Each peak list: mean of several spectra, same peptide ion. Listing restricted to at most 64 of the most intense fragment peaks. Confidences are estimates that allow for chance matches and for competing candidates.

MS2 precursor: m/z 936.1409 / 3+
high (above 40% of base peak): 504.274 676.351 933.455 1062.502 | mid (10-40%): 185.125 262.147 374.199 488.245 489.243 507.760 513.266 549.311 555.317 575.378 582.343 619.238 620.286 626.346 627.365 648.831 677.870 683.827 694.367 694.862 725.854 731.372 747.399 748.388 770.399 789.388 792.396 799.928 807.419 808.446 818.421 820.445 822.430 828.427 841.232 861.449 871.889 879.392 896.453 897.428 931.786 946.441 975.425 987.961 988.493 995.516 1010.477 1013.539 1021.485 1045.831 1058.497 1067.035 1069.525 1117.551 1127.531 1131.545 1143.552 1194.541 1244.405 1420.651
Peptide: LAAWLAGSGSVPLYNLMEDAATAEISR
Confidence: 0.99
Modified residues: none; Elemental formula: C124H196N32O40S; Source protein: Malate synthase, glyoxysomal (LIP, P49081); Organism: Zea mays
Fragment annotation: 262.147 is y2+ +SR | 504.274 is y4+ +EI | 676.351 is y6+ +TA | 747.399 is y7+ +A | 374.199 is y7++ | 818.421 is y8+ +A | 933.455 is y9+ +D | 1062.502 is y10+ +E | 1420.651 is y13+ +NLM | 897.428 is y16++ +PLY | 185.125 is b2+ +LA | 555.317 is b5+ +AWL | 626.346 is b6+ +A | 770.399 is b8+ +GS | 1013.539 is b11+ +GSV | 1010.477 is y19-NH3++ | 1117.551 is y22-H2O++ | 896.453 is b10-H2O+ | 995.516 is b11-H2O+ | 488.245 is int(PLYN)

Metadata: Sample organism: Zea mays. Fragmentation by CID.